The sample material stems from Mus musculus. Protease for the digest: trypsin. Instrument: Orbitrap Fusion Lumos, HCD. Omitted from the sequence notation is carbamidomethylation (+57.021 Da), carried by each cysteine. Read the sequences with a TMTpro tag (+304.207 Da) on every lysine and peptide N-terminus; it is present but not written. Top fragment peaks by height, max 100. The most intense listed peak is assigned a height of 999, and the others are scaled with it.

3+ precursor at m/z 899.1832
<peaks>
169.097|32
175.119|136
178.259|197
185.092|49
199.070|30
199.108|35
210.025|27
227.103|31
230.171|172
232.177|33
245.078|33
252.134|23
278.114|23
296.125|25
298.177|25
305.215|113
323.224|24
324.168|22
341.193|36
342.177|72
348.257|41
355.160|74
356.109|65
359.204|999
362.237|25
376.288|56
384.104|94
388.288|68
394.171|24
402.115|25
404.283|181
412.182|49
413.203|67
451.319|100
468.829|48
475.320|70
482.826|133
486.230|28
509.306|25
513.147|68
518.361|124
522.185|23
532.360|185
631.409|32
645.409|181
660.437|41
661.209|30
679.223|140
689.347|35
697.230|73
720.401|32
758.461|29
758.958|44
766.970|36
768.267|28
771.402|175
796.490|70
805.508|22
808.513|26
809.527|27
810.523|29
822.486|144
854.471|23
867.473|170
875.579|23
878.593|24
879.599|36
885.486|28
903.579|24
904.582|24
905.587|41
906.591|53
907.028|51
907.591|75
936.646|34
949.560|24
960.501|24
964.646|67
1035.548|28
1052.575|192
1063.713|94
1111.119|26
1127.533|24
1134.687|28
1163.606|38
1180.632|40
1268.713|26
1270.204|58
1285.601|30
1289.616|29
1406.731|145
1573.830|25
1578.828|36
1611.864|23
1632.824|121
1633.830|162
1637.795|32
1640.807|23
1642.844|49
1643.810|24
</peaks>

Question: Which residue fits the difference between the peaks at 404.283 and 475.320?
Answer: Gap: 71.037 | Match: alanine (A) | Residue mass: 71.037

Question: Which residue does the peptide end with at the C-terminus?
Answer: R, arginine.

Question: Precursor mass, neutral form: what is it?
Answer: 2694.528 Da, found by subtracting 1.00728 from the m/z and multiplying the difference by 3.

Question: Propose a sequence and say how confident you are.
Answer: VAGKVPEPEQPALPSLDPSR
Estimated confidence: confident
Also possible: none found

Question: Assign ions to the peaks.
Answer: 175.119 y1 | 359.204 y3 | 771.402 y7 | 1052.575 y10 | 1180.632 y11 | 1406.731 y13 | 1632.824 y15 | 1111.119 y18^2+ | 404.283 b1 | 475.320 b2 | 964.646 b4 | 482.826 b4^2+ | 1063.713 b5 | 532.360 b5^2+ | 645.409 b7^2+ | 758.461 b9^2+ | 822.486 b10^2+ | 341.193 y3-H2O | 342.177 y3-NH3 | 1035.548 y10-NH3 | 1163.606 y11-NH3 | 376.288 a1 | 936.646 a4 | 169.097 int(PA) | 185.092 int(PS) | 199.108 int(PE-CO) | 227.103 int(PE) | 298.177 int(LPS) | 355.160 int(PEQ) | 413.203 int(PSLD) | 660.437 int(AGKV) | 305.215 intact tag | 758.958 b9^2+ iso1 | 1633.830 y15 iso1